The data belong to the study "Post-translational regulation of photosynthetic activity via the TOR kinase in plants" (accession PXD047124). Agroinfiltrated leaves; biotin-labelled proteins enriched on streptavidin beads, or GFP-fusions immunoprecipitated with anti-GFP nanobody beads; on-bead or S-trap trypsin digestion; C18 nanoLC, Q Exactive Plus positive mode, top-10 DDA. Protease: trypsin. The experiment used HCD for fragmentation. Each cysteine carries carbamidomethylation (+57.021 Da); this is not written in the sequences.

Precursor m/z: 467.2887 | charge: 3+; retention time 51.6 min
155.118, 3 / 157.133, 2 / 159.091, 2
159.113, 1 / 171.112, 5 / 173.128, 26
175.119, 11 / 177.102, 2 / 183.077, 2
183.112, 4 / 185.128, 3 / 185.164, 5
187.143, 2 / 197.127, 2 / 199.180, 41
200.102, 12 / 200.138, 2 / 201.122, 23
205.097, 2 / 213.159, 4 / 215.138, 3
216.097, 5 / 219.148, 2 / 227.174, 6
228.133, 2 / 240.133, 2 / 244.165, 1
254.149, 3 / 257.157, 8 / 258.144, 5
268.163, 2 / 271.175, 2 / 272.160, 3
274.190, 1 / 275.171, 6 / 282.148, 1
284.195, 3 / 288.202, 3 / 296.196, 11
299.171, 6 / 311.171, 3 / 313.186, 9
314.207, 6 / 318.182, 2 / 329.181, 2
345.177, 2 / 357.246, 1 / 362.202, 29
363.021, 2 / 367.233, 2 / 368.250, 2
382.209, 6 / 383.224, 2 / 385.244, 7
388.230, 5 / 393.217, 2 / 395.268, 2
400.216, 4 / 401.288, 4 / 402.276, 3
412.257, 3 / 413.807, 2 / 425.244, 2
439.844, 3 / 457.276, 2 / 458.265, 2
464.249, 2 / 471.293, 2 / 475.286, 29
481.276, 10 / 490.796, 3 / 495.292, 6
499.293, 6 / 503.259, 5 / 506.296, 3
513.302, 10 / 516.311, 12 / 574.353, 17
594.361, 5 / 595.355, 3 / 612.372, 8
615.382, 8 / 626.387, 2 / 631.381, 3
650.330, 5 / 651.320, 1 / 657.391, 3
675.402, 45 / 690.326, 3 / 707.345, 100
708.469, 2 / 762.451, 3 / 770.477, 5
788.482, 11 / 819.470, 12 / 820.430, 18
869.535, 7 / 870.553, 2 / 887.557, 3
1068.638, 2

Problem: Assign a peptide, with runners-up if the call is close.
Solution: LSIAQVLTVISQK
Probability correct: 99%

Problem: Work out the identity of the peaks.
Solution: IA-CO internal 157.13 | a2+ 173.13 | b2-H2O+ 183.11 | IA internal 185.13 | VL-CO internal 185.16 | LT-CO internal 187.14 | LT-H2O internal 197.13 | AQ internal 200.10 | QV-CO internal 200.14 | b2+ 201.12 | VL internal 213.16 | LT internal 215.14 | SQ internal 216.10 | QV internal 228.13 | SIA-H2O internal 254.15 | y2-NH3+ 258.14 | SIA internal 272.16 | y2+ 275.17 | b3-H2O+ 296.20 | AQV internal 299.17 | ISQ-H2O internal 311.17 | IAQ internal 313.19 | b3+ 314.21 | ISQ internal 329.18 | y3-NH3+ 345.18 | a4+ 357.25 | y3+ 362.20 | b4-H2O+ 367.23 | b4+ 385.24 | SIAQ internal 400.22 | IAQV internal 412.26 | y4-H2O+ 457.28 | y4+ 475.29 | b5-H2O+ 495.29 | b5+ 513.30 | y5+ 574.35 | b6-H2O+ 594.36 | b6+ 612.37 | y6-H2O+ 657.39 | y6+ 675.40 | y7-H2O+ 770.48 | y7+ 788.48 | y8-H2O+ 869.54 | y8+ 887.56 | y10-H2O+ 1068.64
Apparently also in the isolation window: IIGFDNVR (2+, m/z 467.26): y1+ 175.12 | b2+ 227.17 | b3+ 284.20 | y3+ 388.23 | y4+ 503.26 | y6+ 707.35 | y7+ 820.43